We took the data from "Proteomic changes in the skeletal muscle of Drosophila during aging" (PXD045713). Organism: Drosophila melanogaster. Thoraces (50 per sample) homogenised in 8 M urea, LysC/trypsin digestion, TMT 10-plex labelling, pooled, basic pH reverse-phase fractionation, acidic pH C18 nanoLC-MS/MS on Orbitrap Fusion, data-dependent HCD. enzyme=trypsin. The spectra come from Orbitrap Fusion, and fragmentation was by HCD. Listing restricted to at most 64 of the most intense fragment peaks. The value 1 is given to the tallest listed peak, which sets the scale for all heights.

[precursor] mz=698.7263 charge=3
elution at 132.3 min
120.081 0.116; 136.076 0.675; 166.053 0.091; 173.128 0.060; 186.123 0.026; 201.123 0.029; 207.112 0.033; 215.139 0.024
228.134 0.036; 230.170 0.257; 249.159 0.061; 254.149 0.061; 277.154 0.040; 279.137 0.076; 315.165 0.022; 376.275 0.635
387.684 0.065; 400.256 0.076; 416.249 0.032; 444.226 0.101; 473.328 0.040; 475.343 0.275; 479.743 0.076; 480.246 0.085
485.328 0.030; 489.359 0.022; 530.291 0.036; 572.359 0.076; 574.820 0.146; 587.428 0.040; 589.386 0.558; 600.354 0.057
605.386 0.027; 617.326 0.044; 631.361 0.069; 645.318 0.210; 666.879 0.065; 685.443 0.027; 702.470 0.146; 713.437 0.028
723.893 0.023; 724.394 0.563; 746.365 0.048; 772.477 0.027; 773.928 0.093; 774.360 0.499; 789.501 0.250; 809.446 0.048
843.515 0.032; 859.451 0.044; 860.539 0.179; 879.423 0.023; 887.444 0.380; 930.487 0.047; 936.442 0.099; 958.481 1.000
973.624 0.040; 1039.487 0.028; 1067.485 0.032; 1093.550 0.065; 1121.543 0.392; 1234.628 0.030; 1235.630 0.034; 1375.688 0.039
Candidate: [TMT6plex]-WNDELAYLASLNVK[TMT6plex] [0.99]
Theoretical neutral mass: 2093.1563 Da; Cleavages seen: 13 of 13; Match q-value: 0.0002; Species: Drosophila melanogaster; Measured neutral mass: 2093.157 Da; Residues the ladder does not order: none
Assignments:
- 376.275: y1
- 475.343: y2
- 589.386: y3
- 702.470: y4
- 789.501: y5
- 860.539: y6
- 973.624: y7
- 416.249: b1
- 530.291: b2
- 645.318: b3
- 774.360: b4
- 887.444: b5
- 958.481: b6
- 1121.543: b7
- 1234.628: b8
- 572.359: y3-NH3
- 685.443: y4-NH3
- 772.477: y5-NH3
- 843.515: y6-NH3
- 617.326: a3
- 746.365: a4
- 859.451: a5
- 930.487: a6
- 1093.550: a7
- 173.128: internal SL-CO
- 201.123: internal SL
- 228.134: internal LN
- 249.159: internal YL-CO
- 277.154: internal YL
- 315.165: internal SLN
- 136.076: Y immonium
- 230.170: intact tag
- 1235.630: b8 13C